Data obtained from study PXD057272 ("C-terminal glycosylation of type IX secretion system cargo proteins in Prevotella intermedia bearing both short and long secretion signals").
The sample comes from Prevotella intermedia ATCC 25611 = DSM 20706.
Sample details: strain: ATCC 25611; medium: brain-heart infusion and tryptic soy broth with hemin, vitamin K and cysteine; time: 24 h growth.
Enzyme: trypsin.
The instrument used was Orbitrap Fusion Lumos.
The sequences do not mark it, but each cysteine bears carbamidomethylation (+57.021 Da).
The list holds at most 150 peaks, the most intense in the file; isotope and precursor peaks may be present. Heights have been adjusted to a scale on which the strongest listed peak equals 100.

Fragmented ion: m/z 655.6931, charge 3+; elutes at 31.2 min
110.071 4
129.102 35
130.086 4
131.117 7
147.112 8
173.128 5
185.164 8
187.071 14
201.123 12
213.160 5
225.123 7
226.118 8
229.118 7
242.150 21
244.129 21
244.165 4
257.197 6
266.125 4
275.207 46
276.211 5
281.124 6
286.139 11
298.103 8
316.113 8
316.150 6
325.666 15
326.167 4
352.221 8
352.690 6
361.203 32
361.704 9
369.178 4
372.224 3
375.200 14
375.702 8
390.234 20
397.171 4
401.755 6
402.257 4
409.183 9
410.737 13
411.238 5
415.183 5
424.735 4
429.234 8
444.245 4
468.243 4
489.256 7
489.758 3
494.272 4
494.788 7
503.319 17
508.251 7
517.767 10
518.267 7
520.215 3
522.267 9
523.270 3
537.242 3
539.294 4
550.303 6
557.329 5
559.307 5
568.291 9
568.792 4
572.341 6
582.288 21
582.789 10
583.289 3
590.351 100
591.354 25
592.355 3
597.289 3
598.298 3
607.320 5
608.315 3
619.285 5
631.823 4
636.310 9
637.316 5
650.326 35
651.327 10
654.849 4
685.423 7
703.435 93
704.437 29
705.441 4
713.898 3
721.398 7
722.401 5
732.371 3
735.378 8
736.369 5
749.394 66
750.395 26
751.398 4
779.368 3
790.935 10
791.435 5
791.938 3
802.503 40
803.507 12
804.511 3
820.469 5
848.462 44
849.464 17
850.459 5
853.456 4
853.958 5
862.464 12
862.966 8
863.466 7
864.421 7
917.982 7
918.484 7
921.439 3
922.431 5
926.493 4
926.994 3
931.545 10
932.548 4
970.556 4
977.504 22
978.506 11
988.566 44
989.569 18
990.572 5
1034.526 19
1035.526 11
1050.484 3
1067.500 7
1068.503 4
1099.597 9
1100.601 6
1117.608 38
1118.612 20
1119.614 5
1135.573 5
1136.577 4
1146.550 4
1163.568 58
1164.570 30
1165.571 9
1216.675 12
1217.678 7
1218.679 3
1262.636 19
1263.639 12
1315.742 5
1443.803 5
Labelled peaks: 110.071 immonium H; 129.102 y1-H2O; 130.086 y1-NH3; 147.112 y1; 173.128 int. IS-CO; 185.164 int. VI-CO; 187.071 int. EG; 201.123 int. IS; 213.160 int. VI; 225.123 b2-NH3; 229.118 int. VE; 242.150 b2; 244.129 int. DK; 257.197 y2-H2O; 266.125 int. HQ; 275.207 y2; 276.211 y2 isotope; 281.124 int. E[Methyl]H; 286.139 int. VEG; 298.103 int. EGE-H2O; 316.113 int. EGE; 316.150 int. SID; 325.666 b5 2+; 326.167 b5 2+ isotope; 352.221 y6 2+; 372.224 y3-H2O; 375.200 b6 2+; 375.702 b6 2+ isotope; 390.234 y3; 401.755 y7 2+; 402.257 y7 2+ isotope; 409.183 int. QE[Methyl]H; 415.183 int. VEGE; 424.735 b7 2+; 429.234 int. EVIS; 444.245 int. SIDK; 489.256 b8 2+; 489.758 b8 2+ isotope; 494.272 a4; 494.788 y9 2+; 503.319 y4; 508.251 int. E[Methyl]HQV; 517.767 b9 2+; 518.267 b9 2+ isotope; 522.267 b4; 523.270 b4 isotope; 537.242 int. QE[Methyl]HQ; 550.303 y10-H2O 2+; 559.307 y10 2+; 572.341 y5-H2O; 582.288 b10 2+; 582.789 b10 2+ isotope; 583.289 b10 2+ 2nd isotope; 590.351 y5; 591.354 y5 isotope; 592.355 y5 2nd isotope; 631.823 b11 2+; 650.326 b5; 651.327 b5 isotope; 685.423 y6-H2O; 703.435 y6; 704.437 y6 isotope; 705.441 y6 2nd isotope; 713.898 y13-NH3 2+; 721.398 a6; 722.401 a6 isotope; 732.371 b6-NH3; 749.394 b6; 750.395 b6 isotope; 751.398 b6 2nd isotope; 790.935 y14 2+; 791.435 y14 2+ isotope; 791.938 y14 2+ 2nd isotope; 802.503 y7; 803.507 y7 isotope; 804.511 y7 2nd isotope; 820.469 a7; 848.462 b7; 849.464 b7 isotope; 853.456 y15-H2O 2+; 853.958 y15-NH3 2+; 862.464 y15 2+; 862.966 y15 2+ isotope; 863.466 y15 2+ 2nd isotope; 917.982 y16-NH3 2+; 918.484 y16-NH3 2+ isotope; 926.493 y16 2+; 926.994 y16 2+ isotope; 931.545 y8; 932.548 y8 isotope; 970.556 y9-H2O; 977.504 b8; 978.506 b8 isotope; 988.566 y9; 989.569 y9 isotope; 990.572 y9 2nd isotope; 1034.526 b9; 1035.526 b9 isotope; 1099.597 y10-H2O; 1100.601 y10-H2O isotope; 1117.608 y10; 1118.612 y10 isotope; 1119.614 y10 2nd isotope; 1135.573 a10; 1136.577 a10 isotope; 1146.550 b10-NH3; 1163.568 b10; 1164.570 b10 isotope; 1165.571 b10 2nd isotope; 1216.675 y11; 1217.678 y11 isotope; 1218.679 y11 2nd isotope; 1262.636 b11; 1263.639 b11 isotope; 1315.742 y12; 1443.803 y13
Likeliest peptide: IQE[Methyl]HQVVEGEVISIDKK
Estimated confidence: 90%
PTMs: methylation on E3
Formula: C86H145N23O29
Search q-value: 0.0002
Observed mass: 1964.057 Da